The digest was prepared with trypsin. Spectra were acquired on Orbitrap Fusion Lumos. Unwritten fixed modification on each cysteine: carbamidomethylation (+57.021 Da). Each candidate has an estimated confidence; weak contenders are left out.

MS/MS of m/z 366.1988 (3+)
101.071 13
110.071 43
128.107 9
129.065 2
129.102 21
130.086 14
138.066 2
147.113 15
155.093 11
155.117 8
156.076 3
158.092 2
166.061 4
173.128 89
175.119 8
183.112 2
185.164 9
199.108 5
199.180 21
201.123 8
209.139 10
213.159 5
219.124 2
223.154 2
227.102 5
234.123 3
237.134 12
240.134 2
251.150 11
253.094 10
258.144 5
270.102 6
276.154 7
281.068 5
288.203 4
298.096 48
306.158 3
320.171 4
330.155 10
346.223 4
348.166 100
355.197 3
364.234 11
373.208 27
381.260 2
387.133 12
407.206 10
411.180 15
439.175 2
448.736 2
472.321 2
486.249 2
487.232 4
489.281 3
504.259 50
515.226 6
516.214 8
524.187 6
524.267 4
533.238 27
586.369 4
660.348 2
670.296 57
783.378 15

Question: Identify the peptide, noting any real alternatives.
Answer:
1) TVLIHCPEK: near certain, 99%

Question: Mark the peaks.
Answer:
imm. H	110.071
y1-H2O	129.102
y1-NH3	130.086
y1	147.113
a2	173.128
b2-H2O	183.112
VL-CO internal	185.164
PE-CO internal	199.108
b2	201.123
VL internal	213.159
IH-CO internal	223.154
PE internal	227.102
IH internal	251.150
y2-H2O	258.144
HC-CO internal	270.102
y2	276.154
HC internal	298.096
y3-H2O	355.197
LIH internal	364.234
y3	373.208
CPE internal	387.133
IHC internal	411.180
y7++	448.736
y4-H2O	515.226
y4-NH3	516.214
LIHC internal	524.267
y4	533.238
y5	670.296
y6	783.378

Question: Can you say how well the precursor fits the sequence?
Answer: Against the calculated m/z of 366.1988, the error is -0.1 ppm.

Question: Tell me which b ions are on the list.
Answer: b2.